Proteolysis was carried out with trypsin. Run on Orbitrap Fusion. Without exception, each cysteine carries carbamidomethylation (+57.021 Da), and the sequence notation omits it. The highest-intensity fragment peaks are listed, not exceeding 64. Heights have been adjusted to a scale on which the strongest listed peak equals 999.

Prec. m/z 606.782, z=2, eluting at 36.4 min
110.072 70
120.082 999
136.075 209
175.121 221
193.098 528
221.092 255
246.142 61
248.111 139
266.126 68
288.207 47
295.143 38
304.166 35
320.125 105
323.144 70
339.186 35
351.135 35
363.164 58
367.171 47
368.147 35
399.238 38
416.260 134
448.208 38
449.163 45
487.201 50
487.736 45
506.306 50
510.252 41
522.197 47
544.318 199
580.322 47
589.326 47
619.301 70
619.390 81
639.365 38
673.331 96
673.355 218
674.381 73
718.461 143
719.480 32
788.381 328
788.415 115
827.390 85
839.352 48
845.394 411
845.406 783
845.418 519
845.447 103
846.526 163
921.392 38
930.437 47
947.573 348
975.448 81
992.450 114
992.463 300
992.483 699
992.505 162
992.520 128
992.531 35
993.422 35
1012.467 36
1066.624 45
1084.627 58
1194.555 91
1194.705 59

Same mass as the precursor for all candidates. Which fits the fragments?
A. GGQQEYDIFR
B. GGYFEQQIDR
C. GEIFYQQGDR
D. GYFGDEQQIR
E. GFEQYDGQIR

D. Matches among the b and y ions: 1 for A, 2 for B, 1 for C, 9 for D and 3 for E.

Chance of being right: 99%
Interpreted peaks: 120.082 [immonium F] | 136.075 [immonium Y] | 175.121 [y1] | 193.098 [a2] | 221.092 [b2] | 288.207 [y2] | 320.125 [FGD internal] | 399.238 [y3-NH3] | 416.260 [y3] | 449.163 [FGDE internal] | 487.736 [y8-H2O++] | 522.197 [b5-H2O] | 544.318 [y4] | 673.355 [y5] | 788.381 [y6] | 827.390 [y7-H2O] | 845.406 [y7] | 975.448 [y8-NH3] | 992.483 [y8]